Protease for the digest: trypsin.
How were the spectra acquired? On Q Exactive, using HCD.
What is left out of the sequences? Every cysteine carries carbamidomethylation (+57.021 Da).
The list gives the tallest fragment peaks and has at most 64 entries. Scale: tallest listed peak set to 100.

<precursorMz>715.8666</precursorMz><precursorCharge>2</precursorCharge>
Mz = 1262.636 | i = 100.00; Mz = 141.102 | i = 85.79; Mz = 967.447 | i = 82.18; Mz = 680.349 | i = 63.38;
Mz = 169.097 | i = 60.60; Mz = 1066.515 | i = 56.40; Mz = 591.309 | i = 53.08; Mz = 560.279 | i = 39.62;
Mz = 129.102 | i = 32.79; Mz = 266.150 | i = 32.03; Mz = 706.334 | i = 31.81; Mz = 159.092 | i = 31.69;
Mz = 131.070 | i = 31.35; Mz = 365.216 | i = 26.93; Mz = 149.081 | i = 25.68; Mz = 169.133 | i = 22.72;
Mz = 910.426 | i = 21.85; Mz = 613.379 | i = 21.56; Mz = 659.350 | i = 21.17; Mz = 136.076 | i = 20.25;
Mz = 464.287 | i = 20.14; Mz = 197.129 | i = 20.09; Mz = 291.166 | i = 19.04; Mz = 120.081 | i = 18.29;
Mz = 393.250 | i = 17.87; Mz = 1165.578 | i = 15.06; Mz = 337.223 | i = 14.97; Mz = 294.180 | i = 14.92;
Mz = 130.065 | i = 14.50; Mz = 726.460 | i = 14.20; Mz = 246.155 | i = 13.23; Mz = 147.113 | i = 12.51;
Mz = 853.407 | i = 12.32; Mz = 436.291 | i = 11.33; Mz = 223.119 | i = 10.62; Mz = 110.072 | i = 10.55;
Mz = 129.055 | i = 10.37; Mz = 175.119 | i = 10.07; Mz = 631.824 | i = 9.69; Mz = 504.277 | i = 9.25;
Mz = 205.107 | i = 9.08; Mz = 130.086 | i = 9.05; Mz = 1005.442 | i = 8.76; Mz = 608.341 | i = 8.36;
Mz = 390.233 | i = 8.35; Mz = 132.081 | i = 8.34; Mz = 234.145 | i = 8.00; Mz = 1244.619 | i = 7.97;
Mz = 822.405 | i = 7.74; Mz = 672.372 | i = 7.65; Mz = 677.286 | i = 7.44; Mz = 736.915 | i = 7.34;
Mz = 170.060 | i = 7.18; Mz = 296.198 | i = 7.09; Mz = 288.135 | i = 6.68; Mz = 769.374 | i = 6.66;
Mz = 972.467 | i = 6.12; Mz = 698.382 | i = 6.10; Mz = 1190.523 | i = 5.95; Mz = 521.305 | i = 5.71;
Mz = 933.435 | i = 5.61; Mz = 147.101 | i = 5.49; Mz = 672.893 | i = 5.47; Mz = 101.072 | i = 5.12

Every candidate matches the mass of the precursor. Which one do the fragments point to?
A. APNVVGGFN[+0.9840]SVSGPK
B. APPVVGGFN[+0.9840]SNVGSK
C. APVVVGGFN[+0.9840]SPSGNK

B fits best.

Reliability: very high, 99%
Interpreted peaks:
m/z 147.113: y1+
m/z 234.145: y2+
m/z 291.166: y3+
m/z 390.233: y4+
m/z 504.277: y5+
m/z 591.309: y6+
m/z 706.334: y7+
m/z 853.407: y8+
m/z 910.426: y9+
m/z 967.447: y10+
m/z 1066.515: y11+
m/z 1165.578: y12+
m/z 1262.636: y13+
m/z 631.824: y13++
m/z 680.349: y14++
m/z 169.097: b2+
m/z 266.150: b3+
m/z 365.216: b4+
m/z 464.287: b5+
m/z 521.305: b6+
m/z 129.102: y1-H2O+
m/z 130.086: y1-NH3+
m/z 1244.619: y13-H2O+
m/z 141.102: a2+
m/z 337.223: a4+
m/z 436.291: a5+
m/z 169.133: internal PV-CO
m/z 197.129: internal PV
m/z 294.180: internal PPV
m/z 296.198: internal PVV
m/z 393.250: internal PPVV
m/z 120.081: F immonium